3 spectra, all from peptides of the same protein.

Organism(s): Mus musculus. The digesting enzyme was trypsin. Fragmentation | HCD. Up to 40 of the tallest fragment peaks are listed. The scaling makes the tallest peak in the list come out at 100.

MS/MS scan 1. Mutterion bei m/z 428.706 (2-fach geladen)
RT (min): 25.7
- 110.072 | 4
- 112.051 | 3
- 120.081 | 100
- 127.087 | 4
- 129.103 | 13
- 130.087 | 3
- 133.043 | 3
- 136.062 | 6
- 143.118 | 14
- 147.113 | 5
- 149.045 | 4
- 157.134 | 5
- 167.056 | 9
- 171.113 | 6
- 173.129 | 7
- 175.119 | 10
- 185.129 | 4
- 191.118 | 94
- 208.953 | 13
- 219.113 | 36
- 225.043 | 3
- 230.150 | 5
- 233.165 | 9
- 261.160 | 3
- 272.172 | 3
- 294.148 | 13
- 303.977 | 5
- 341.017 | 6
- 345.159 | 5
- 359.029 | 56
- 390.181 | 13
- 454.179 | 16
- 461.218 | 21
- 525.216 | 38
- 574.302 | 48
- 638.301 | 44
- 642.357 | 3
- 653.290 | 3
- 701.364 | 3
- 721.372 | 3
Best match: AFLAC(cam)M(ox)K, probability 0.99
Interpreted peaks:
m/z 147.11: y1 +K
m/z 294.15: y2 +M(ox)
m/z 454.18: y3 +C(cam)
m/z 525.22: y4 +A
m/z 638.30: y5 +L
m/z 219.11: b2 +AF
m/z 129.10: y1-H2O
m/z 130.09: y1-NH3
m/z 230.15: y2-CH4SO
m/z 390.18: y3-CH4SO
m/z 461.22: y4-CH4SO
m/z 574.30: y5-CH4SO
m/z 721.37: y6-CH4SO
m/z 191.12: a2
m/z 157.13: internal LA-CO
m/z 185.13: internal LA
m/z 233.17: internal FL-CO
m/z 261.16: internal FL
m/z 345.16: internal LAC(cam)
m/z 120.08: imm(F)
m/z 133.04: imm(C(cam))

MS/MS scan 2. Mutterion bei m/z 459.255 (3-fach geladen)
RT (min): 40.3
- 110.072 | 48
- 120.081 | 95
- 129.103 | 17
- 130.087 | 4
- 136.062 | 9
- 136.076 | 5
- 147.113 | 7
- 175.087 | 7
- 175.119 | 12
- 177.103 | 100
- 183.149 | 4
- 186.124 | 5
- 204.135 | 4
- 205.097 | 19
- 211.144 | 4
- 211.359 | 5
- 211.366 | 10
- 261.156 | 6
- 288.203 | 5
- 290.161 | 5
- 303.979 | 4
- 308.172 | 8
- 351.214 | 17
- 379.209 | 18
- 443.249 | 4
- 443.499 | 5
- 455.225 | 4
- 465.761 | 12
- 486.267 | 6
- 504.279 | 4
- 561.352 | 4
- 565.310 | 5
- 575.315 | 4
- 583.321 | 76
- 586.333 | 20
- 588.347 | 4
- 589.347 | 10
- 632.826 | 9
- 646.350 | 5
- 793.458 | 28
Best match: GFAGLHPIPPQGGK, probability 0.99
Interpreted peaks:
m/z 147.11: y1 +K
m/z 204.14: y2 +G
m/z 261.16: y3 +G
m/z 486.27: y5 +PQ
m/z 583.32: y6 +P
m/z 793.46: y8 +PI
m/z 465.76: y9²⁺ +H
m/z 586.33: y12²⁺ +AGL
m/z 205.10: b2 +GF
m/z 129.10: y1-H2O
m/z 130.09: y1-NH3
m/z 186.12: y2-H2O
m/z 177.10: a2
m/z 183.15: internal PI-CO
m/z 211.14: internal PI
m/z 308.17: internal GLH
m/z 379.21: internal AGLH
m/z 110.07: imm(H)
m/z 120.08: imm(F)

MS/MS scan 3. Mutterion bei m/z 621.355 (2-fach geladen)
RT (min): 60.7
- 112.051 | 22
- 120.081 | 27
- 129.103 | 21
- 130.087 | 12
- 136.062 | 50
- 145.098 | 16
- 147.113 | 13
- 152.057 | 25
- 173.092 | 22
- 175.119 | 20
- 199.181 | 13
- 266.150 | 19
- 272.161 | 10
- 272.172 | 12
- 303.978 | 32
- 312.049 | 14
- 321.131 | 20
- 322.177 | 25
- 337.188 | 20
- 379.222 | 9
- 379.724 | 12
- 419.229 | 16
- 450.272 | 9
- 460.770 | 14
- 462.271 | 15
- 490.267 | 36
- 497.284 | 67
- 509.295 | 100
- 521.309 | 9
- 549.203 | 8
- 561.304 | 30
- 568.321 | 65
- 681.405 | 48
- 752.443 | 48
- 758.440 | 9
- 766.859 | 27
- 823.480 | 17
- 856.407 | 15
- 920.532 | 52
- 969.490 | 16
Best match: (pyro)-QLPPAALAPGAPR, probability 0.99
Interpreted peaks:
m/z 175.12: y1 +R
m/z 272.17: y2 +P
m/z 497.28: y5 +PGA
m/z 568.32: y6 +A
m/z 681.41: y7 +L
m/z 752.44: y8 +A
m/z 823.48: y9 +A
m/z 920.53: y10 +P
m/z 460.77: y10²⁺
m/z 509.30: y11²⁺ +P
m/z 322.18: b3 +(pyro)-QLP
m/z 419.23: b4 +P
m/z 490.27: b5 +A
m/z 561.30: b6 +A
m/z 462.27: a5
m/z 266.15: internal PPA
m/z 337.19: internal PPAA
m/z 450.27: internal PPAAL
m/z 521.31: internal PPAALA

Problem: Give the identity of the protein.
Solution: Constitutive coactivator of PPAR-gamma-like protein 2 (Fam120c, Q8C3F2).

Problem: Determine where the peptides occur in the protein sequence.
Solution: QLPPAALAPGAPR (42-54), AFLACMK (736-742), GFAGLHPIPPQGGK (939-952).

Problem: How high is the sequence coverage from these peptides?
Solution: 34 of its 1091 residues (3%).